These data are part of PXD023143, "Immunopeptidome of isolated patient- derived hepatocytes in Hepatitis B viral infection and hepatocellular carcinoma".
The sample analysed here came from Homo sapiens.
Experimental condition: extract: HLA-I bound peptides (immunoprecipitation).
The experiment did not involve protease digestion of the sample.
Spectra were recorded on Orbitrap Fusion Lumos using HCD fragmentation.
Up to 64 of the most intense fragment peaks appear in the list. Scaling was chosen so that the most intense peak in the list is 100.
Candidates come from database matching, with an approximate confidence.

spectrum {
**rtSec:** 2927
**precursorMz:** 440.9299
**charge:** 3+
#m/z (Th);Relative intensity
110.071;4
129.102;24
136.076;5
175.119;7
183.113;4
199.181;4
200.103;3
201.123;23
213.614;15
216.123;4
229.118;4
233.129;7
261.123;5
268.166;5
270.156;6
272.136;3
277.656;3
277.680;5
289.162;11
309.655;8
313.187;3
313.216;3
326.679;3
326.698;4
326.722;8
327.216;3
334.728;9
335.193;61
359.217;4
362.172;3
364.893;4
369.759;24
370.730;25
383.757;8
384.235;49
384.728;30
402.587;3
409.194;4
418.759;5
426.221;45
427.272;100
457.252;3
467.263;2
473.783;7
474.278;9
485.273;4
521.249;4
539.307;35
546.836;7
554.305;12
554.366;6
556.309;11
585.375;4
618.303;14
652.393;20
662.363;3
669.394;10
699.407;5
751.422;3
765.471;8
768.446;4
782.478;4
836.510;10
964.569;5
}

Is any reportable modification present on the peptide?
No, none.

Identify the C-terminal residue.
That is arginine (R).

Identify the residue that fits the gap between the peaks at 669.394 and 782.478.
Gap of 113.084 observed, consistent with residue mass 113.084 for leucine or isoleucine (L/I).

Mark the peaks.
175.119: y1, 289.162: y2, 426.221: y3, 213.614: y3^2+, 539.307: y4, 270.156: y4^2+, 652.393: y5, 326.698: y5^2+, 765.471: y6, 836.510: y7, 418.759: y7^2+, 964.569: y8, 546.836: y9^2+, 364.893: y9^3+, 402.587: y10^3+, 229.118: b2, 485.273: b4, 556.309: b5, 669.394: b6, 782.478: b7, 272.136: y2-NH3, 409.194: y3-NH3, 474.278: y8-NH3^2+, 467.263: b4-H2O, 201.123: a2, 313.187: int QAL, 110.071: immonium H

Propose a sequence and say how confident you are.
DLKQALLIHNR (prob. 99%)